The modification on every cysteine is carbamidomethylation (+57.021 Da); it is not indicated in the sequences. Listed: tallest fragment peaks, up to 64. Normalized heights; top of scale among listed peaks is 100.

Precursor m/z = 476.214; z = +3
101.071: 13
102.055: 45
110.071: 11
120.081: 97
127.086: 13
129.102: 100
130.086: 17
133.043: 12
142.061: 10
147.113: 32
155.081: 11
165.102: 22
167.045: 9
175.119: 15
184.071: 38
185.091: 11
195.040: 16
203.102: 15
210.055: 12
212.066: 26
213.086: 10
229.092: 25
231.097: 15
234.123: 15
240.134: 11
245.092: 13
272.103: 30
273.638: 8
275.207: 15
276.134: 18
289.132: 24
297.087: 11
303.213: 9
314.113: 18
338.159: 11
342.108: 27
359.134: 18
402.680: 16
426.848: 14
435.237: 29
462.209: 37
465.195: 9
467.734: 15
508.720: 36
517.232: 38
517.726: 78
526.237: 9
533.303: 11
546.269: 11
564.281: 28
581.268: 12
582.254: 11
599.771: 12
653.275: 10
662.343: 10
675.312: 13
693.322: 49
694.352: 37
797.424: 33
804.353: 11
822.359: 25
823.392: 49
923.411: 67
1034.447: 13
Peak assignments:
147.11: y1
275.21: y2
435.24: y3
564.28: y4
693.32: y5
822.36: y6
923.41: y7
462.21: y7 2+
526.24: y8 2+
599.77: y9 2+
229.09: b2
129.10: y1-H2O
130.09: y1-NH3
546.27: y4-H2O
273.64: y4-H2O 2+
675.31: y5-H2O
338.16: y5-H2O 2+
804.35: y6-H2O
402.68: y6-H2O 2+
1034.45: y8-NH3
517.23: y8-H2O 2+
517.73: y8-NH3 2+
212.07: b2-NH3
359.13: b3-NH3
203.10: internal TE-CO
213.09: internal TE-H2O
231.10: internal TE
276.13: internal FQ
289.13: internal CK
101.07: Imm-Q
102.06: Imm-E
120.08: Imm-F
133.04: Imm-C(cam)
Candidate peptides:
#1 NNFQTEEECKK (99%)
Chemical formula: C58H91N17O23S
Matched intensity: 63%
Backbone bonds with an ion: 9 of 10
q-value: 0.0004
Protein: BPTI/Kunitz domain-containing protein-like (LOC116302195, A0A6P8IKU1)
Measured neutral mass: 1425.620 Da
Specificity: one end was not made by the enzyme

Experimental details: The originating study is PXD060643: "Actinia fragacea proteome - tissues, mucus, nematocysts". The sample was taken from Actinia fragacea. Protease: trypsin. Mass spectrometer used: Q Exactive HF.